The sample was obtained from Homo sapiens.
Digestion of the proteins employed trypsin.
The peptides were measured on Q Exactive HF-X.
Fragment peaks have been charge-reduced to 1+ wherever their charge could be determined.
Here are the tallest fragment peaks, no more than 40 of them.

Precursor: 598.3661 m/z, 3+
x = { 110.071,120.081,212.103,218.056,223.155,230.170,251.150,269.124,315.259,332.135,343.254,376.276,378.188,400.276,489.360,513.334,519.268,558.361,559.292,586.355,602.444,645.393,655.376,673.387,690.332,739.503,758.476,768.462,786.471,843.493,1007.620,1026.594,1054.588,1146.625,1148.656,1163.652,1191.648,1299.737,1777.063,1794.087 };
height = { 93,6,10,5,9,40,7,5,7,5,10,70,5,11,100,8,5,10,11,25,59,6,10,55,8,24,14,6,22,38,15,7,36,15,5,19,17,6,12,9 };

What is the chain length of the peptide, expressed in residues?
The peptide is 12 residues long.

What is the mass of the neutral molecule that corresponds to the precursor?
A neutral mass of 1792.076 Da follows from (m/z − 1.00728) × 3.

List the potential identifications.
[TMT6plex]-LGWSIGPNHLIK[TMT6plex]
P(correct): 99%

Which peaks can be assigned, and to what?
{"Imm-H": 110.071, "PN internal": 212.103, "HL-CO internal": 223.155, "tag ion": 230.170, "HL internal": 251.150, "GPN internal": 269.124, "a1": 315.259, "b1": 343.254, "y1": 376.276, "b2": 400.276, "y2": 489.360, "a3": 558.361, "b3": 586.355, "y3": 602.444, "a4": 645.393, "b4-H2O": 655.376, "b4": 673.387, "y4": 739.503, "a5": 758.476, "b5-H2O": 768.462, "b5": 786.471, "b6": 843.493, "y7": 1007.620, "a8": 1026.594, "b8": 1054.588, "a9": 1163.652, "b9": 1191.648}

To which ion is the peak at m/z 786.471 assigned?
The identity of the m/z 786.471 peak is b5: the first 5 residues (LGWSI), charge 1+.

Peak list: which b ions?
b1, b2, b3, b4, b5, b6, b8 and b9.